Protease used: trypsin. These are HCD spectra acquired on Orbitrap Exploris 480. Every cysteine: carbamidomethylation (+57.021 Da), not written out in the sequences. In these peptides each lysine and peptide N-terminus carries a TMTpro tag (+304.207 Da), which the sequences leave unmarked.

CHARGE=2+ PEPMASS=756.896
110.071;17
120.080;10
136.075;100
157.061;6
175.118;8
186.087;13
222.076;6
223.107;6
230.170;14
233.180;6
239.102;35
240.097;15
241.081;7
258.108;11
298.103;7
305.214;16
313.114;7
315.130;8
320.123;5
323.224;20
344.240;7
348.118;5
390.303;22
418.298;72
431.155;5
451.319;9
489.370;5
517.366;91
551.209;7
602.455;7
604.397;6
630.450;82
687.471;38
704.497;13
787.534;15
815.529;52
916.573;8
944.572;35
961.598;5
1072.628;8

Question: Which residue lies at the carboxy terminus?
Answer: G, glycine.

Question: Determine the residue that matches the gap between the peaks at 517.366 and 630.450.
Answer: The gap comes to 113.084. The residue that fits is leucine or isoleucine (L/I), residue mass 113.084.

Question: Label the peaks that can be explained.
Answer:
239.102: y2 +YG
418.298: b1 +I
517.366: b2 +V
630.450: b3 +L
687.471: b4 +G
815.529: b5 +Q
944.572: b6 +E
1072.628: b7 +Q
551.209: y5-18
390.303: a1
489.370: a2
602.455: a3
787.534: a5
916.573: a6
186.087: int. GQ
240.097: int. QE-18
258.108: int. QE
315.130: int. GQE
136.075: imm(Y)
305.214: whole tag

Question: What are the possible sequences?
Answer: {"IVLGQEQDSYG": "99%"}

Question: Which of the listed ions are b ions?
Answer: b1, b2, b3, b4, b5, b6 and b7.